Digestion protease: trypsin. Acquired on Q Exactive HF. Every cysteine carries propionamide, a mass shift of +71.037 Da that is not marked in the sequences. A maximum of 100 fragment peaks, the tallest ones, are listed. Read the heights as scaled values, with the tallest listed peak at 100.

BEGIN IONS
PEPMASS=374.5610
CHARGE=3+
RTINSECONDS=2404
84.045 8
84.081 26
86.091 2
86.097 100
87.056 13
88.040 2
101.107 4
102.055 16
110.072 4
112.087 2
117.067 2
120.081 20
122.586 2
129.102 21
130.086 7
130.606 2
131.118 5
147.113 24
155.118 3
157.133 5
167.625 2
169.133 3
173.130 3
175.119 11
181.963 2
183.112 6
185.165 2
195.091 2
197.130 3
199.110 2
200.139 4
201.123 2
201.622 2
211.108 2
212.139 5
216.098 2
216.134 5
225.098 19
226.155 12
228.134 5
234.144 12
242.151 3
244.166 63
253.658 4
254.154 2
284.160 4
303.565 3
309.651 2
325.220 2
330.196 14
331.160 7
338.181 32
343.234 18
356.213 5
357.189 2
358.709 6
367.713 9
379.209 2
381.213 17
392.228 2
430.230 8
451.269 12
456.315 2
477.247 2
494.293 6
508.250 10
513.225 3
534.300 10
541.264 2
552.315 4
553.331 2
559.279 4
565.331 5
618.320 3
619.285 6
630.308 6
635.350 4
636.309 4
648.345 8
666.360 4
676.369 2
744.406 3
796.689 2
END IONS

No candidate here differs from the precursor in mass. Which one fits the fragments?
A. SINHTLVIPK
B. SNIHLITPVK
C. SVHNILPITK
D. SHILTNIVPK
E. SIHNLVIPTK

The answer is SHILTNIVPK, option D.

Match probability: 0.99
Assigned peaks: 84.081 [immonium K-NH3], 86.097 [immonium L/I], 87.056 [immonium N], 101.107 [immonium K], 110.072 [immonium H], 122.586 [y2 2+], 129.102 [y1-H2O], 130.086 [y1-NH3], 147.113 [y1], 169.133 [VP-CO internal], 197.130 [VP internal], 200.139 [NI-CO internal], 216.098 [TN internal], 225.098 [b2], 226.155 [y2-H2O], 228.134 [NI internal], 244.166 [y2], 325.220 [y3-H2O], 338.181 [b3], 343.234 [y3], 451.269 [b4], 456.315 [y4], 534.300 [b5-H2O], 552.315 [b5], 553.331 [y5-NH3], 648.345 [b6-H2O], 666.360 [b6]